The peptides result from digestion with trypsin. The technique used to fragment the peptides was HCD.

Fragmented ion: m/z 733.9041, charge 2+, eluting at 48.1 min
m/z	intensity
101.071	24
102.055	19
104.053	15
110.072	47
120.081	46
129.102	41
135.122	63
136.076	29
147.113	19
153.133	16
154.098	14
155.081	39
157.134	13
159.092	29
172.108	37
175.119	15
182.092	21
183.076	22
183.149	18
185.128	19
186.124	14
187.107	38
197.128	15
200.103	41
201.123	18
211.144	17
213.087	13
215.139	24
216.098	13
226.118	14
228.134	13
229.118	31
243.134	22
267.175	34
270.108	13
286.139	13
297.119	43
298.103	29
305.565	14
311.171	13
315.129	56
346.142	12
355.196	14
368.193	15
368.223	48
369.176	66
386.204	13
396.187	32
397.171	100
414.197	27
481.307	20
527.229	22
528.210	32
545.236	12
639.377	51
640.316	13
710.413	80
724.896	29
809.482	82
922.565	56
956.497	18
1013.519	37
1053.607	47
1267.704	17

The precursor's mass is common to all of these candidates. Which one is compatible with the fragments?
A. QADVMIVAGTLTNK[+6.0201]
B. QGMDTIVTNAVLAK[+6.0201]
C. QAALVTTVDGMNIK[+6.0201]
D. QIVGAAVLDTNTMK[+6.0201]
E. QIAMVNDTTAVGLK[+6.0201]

Answer A: QADVMIVAGTLTNK[+6.0201]. Compare the matched b and y ions: 14 for A, 1 for B, 4 for C, 2 for D and 1 for E.

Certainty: 99%
Ions assigned: {"101.071": "a1", "104.053": "imm(M)", "135.122": "y1-H2O", "153.133": "y1", "172.108": "a2", "182.092": "b2-H2O", "183.076": "b2-NH3", "197.128": "TL-H2O internal", "200.103": "b2", "215.139": "TL internal", "216.098": "TN internal", "228.134": "VAG internal", "267.175": "y2", "286.139": "ADV internal", "297.119": "b3-H2O", "298.103": "b3-NH3", "315.129": "b3", "346.142": "DVM internal", "368.223": "y3", "386.204": "a4", "396.187": "b4-H2O", "397.171": "b4-NH3", "414.197": "b4", "481.307": "y4", "527.229": "b5-H2O", "528.210": "b5-NH3", "545.236": "b5", "639.377": "y6", "640.316": "b6-H2O", "710.413": "y7", "724.896": "p-H2O 2+", "809.482": "y8", "922.565": "y9", "1053.607": "y10", "1267.704": "y12"}